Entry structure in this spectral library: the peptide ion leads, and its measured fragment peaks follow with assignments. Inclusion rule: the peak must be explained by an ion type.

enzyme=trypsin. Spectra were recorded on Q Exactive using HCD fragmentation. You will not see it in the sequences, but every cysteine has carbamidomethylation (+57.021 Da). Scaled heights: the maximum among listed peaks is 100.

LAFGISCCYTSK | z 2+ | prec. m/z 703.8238
[120.081, 100] Imm-F
[129.102, 44] y1-H2O
[130.086, 10] y1-NH3
[133.043, 7] Imm-C(cam)
[136.076, 18] Imm-Y
[143.118, 14] int GI-CO
[147.113, 19] y1
[157.133, 37] a2
[171.113, 7] int GI
[173.128, 9] int IS-CO
[185.128, 36] b2
[189.087, 6] int TS
[201.123, 9] int IS
[205.097, 15] int FG
[234.144, 11] y2
[258.145, 10] int GIS
[276.134, 9] int AFG
[318.180, 7] int FGI
[335.192, 13] y3
[361.222, 7] a4
[389.218, 9] b4
[498.255, 8] y4
[658.285, 12] y5
[818.315, 12] y6
[905.347, 63] y7
[1018.430, 11] y8
[1075.453, 30] y9
[1222.522, 14] y10
Certainty: 99%

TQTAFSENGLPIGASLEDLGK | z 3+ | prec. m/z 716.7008
[172.072, 5] int NG
[173.128, 4] int SL-CO
[183.149, 72] int LP-CO
[186.124, 5] y2-H2O
[201.123, 8] int SL
[204.134, 15] y2
[211.144, 22] int LP
[212.103, 4] b2-H2O
[213.087, 4] b2-NH3
[216.098, 4] int GAS
[217.082, 5] int SE
[230.113, 27] b2
[268.166, 15] int GLP
[313.150, 8] b3-H2O
[317.218, 15] y3
[320.161, 4] int TAF
[331.125, 5] int SEN
[331.161, 7] b3
[339.203, 9] int PIGA
[358.161, 4] int LED
[384.187, 9] b4-H2O
[388.146, 6] int SENG
[402.199, 7] b4
[426.234, 4] int PIGAS
[432.245, 13] y4
[445.193, 5] int SLED
[531.256, 6] b5-H2O
[549.268, 11] b5
[550.304, 38] y11++
[561.289, 12] y5
[674.374, 9] y6
[761.404, 19] y7
[832.441, 13] y8
[889.462, 86] y9
[918.395, 12] b9-H2O
[936.406, 28] b9
[1002.545, 21] y10
[1031.483, 5] b10-H2O
[1049.492, 4] b10
[1081.593, 8] y11-H2O
[1099.599, 100] y11
Certainty: 99%

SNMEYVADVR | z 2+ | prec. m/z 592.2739
[84.045, 2] Imm-E-H2O
[87.056, 2] Imm-N
[88.040, 2] Imm-D
[102.055, 3] Imm-E
[104.053, 16] Imm-M
[112.087, 2] Imm-R-NH3
[136.076, 12] Imm-Y
[158.092, 3] y1-NH3
[174.087, 7] a2
[175.119, 18] y1
[184.072, 2] b2-H2O
[185.055, 13] b2-NH3
[202.082, 81] b2
[218.096, 2] int NM-CO
[233.095, 7] int ME-CO
[235.144, 4] int YV-CO
[246.091, 2] int NM
[257.160, 3] y2-NH3
[261.090, 14] int ME
[263.139, 2] int YV
[265.118, 1] int EY-CO
[274.187, 100] y2
[286.140, 3] int VAD
[293.112, 2] int EY
[315.112, 2] b3-H2O
[316.095, 15] b3-NH3
[333.122, 10] b3
[372.188, 1] y3-NH3
[375.133, 2] int NME
[389.214, 5] y3
[424.153, 3] int MEY
[443.223, 2] y4-NH3
[445.138, 6] b4-NH3
[460.251, 14] y4
[462.164, 3] b4
[559.319, 21] y5
[722.382, 43] y6
[833.415, 4] y7-H2O
[851.424, 27] y7
[982.465, 17] y8
Certainty: 99%

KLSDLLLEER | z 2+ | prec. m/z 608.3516
[84.045, 10] Imm-E-H2O
[84.081, 100] Imm-K-NH3
[86.097, 68] Imm-L/I
[101.108, 11] a1
[102.055, 11] Imm-E
[158.092, 4] y1-NH3
[175.119, 20] y1
[214.191, 4] a2
[224.175, 7] b2-H2O
[225.160, 7] b2-NH3
[242.186, 9] b2
[304.162, 19] y2
[316.150, 7] int LSD
[429.234, 4] int LSDL
[433.205, 5] y3
[444.246, 5] b4
[546.288, 11] y4
[557.328, 3] b5
[599.346, 4] precursor-H2O++
[599.840, 10] precursor-NH3++
[659.372, 14] y5
[772.457, 18] y6
[887.484, 8] y7
[912.542, 3] b8
[974.515, 59] y8
[1087.600, 23] y9
Certainty: 99%

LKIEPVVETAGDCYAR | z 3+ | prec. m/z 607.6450
[136.076, 14] Imm-Y
[145.097, 10] int TA-CO
[169.133, 15] b3-H2O++
[171.149, 7] int VV-CO
[173.092, 6] int TA
[175.119, 22] y1
[197.128, 19] int PV
[199.144, 4] int VV
[201.123, 8] int VE-CO
[215.139, 5] int IE-CO
[229.118, 8] int VE
[242.186, 11] b2
[243.133, 7] int IE
[246.156, 13] y2
[296.196, 10] int PVV
[333.085, 5] int GDC
[353.219, 9] int KIE-H2O
[355.270, 6] b3
[371.228, 6] int KIE
[406.671, 5] y7++
[409.219, 14] y3
[425.240, 8] int EPVV
[439.253, 4] int IEPV
[466.302, 4] b4-H2O
[484.313, 12] b4
[569.249, 45] y4
[581.368, 5] b5
[660.307, 5] y12-H2O++
[680.433, 31] b6
[684.275, 18] y5
[741.297, 100] y6
[779.501, 19] b7
[812.334, 41] y7
[908.544, 10] b8
[913.382, 32] y8
[991.580, 7] b9-H2O
[1024.414, 13] y9-H2O
[1042.425, 18] y9
[1123.484, 6] y10-H2O
[1141.495, 4] y10
Certainty: 99%

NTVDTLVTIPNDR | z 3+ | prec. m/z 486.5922
[112.087, 2] Imm-R-NH3
[158.092, 3] y1-NH3
[173.128, 3] int TV-CO
[175.119, 29] y1
[183.113, 5] int TV-H2O
[187.144, 15] int TL-CO
[188.103, 8] a2
[197.129, 2] int TL-H2O
[198.087, 4] b2-H2O
[201.123, 5] int TV
[212.103, 6] int PN
[215.102, 2] int VD
[215.139, 5] int TL
[216.098, 12] b2
[217.082, 4] int DT
[242.611, 2] y4-NH3++
[251.124, 18] y4++
[290.145, 3] y2
[297.155, 5] b3-H2O
[298.139, 5] b3-NH3
[312.155, 3] int DTL-H2O
[315.166, 5] b3
[316.150, 5] int TVD
[327.129, 4] int PND
[330.165, 2] int DTL
[387.162, 5] y3-NH3
[404.188, 8] y3
[412.181, 2] b4-H2O
[429.235, 2] int VDTL
[430.193, 3] b4
[484.214, 11] y4-NH3
[501.241, 100] y4
[513.230, 6] b5-H2O
[531.240, 5] b5
[614.325, 6] y5
[626.314, 8] b6-H2O
[644.323, 4] b6
[715.372, 22] y6
[814.442, 4] y7
Certainty: 99%